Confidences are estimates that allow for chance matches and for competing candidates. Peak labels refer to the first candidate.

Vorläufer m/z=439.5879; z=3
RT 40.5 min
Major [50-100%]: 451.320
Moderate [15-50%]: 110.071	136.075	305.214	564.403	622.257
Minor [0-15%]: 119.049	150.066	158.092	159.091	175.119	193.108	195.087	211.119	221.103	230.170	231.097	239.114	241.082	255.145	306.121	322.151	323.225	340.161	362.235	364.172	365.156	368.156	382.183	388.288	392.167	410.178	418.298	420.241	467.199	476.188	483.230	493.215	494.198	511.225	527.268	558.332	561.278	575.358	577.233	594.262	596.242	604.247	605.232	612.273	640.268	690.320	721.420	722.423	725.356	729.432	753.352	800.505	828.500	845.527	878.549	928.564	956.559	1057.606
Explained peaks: y(1)+ (451.320), y(2)+ (564.403), b(4)+ (410.178), b(5)+ (511.225), b(6)+ (640.268), b(7)+ (753.352), b(4)-H2O+ (392.167), b(5)-H2O+ (493.215), b(5)-NH3+ (494.198), b(6)-H2O+ (622.257), a(4)+ (382.183), a(5)+ (483.230), a(6)+ (612.273), a(7)+ (725.356), TH-CO internal (211.119), TH-H2O internal (221.103), TE internal (231.097), TH internal (239.114), THT-H2O internal (322.151), THT internal (340.161), HTE internal (368.156), imm. H (110.071), tag ion (305.214)
Peptide call: GNTHTEILK[TMTpro]
Assignment confidence: confident, 99%
Modifications: a TMTpro tag on K9
Molecular formula: C51[13C]7H98N14[15N]2O18
Error: -0.1 ppm
Bond coverage: 5 of 8
Protein match: Alpha-1-antiproteinase (SERPINA1, P34955)
Measured neutral mass: 1315.742 Da

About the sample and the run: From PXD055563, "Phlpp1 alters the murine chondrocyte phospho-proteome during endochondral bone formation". The sample was prepared from Mus musculus. Recorded for this sample: material: chondrocytes; extract: total protein (unenriched); fraction: 05. The protease used was trypsin. Instrument: Orbitrap Fusion Lumos.